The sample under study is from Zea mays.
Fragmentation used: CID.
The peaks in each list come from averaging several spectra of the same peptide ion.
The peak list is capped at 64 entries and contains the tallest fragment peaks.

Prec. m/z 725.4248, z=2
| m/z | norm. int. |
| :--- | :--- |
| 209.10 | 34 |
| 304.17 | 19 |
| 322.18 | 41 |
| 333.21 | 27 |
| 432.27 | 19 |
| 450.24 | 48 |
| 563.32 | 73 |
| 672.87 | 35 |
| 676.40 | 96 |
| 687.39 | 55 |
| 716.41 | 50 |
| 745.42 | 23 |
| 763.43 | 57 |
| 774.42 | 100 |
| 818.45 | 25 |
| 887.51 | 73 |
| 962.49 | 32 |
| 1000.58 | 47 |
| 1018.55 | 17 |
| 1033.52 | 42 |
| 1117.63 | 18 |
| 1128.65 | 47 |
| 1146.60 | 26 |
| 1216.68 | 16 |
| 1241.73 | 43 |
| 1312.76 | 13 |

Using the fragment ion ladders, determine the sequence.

The precursor is at m/z 725.4248, its charge is 2+, and its neutral mass is 1448.835 Da.

y series, reading in from the C-terminus, initial value water plus a proton (19.018):
y? 333.21: +314.19 = possibly K + W
y? 432.27: +99.06 = V
y? 687.39: +255.12 = a gap (residues unknown)
y? 774.42: +87.03 = S
y? 887.51: +113.09 = L/I
y? 1000.58: +113.07 = L/I
y? 1128.65: +128.07 = Q
y? 1241.73: +113.08 = L/I
y? 1312.76: +71.03 = A
Intact peptide (MH+) less the final y ion: 137.08 = H

b-ion ladder, read starting at the N-terminus, from a single proton (1.007):
b2 209.10: +208.09 = possibly A + H
b3 322.18: +113.08 = L/I
b4 450.24: +128.06 = Q
b5 563.32: +113.08 = L/I
b6 676.40: +113.08 = L/I
b7 763.43: +87.03 = S
b? 1018.55: +255.12 = a gap (residues unknown)
b? 1117.63: +99.08 = V
b? 1216.68: +99.05 = V
Subtract the last b ion from the whole peptide (MH+, less water): 215.15 = a gap (residues unknown)

The steps fix HALQLLS[255.12]VV[215.15], where a mass stands for residues that they leave open. L stands for leucine or isoleucine, which have the same mass.

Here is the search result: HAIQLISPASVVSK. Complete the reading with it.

255.12 Da is PAS, whose residues add up to 255.122.
215.15 Da is SK, whose residues add up to 215.127.
Its calculated mass is 1448.835 Da, and the precursor gives 1448.835.

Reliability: near certain
Peak identities: {"b2": 209.10, "b3-H2O": 304.17, "b3": 322.18, "y3": 333.21, "y4": 432.27, "b4": 450.24, "b5": 563.32, "b6": 676.40, "y7": 687.39, "prec-H2O++": 716.41, "b7-H2O": 745.42, "b7": 763.43, "y8": 774.42, "y9": 887.51, "y10": 1000.58, "b10": 1018.55, "b11": 1117.63, "y11": 1128.65, "b12": 1216.68, "y12": 1241.73, "y13": 1312.76}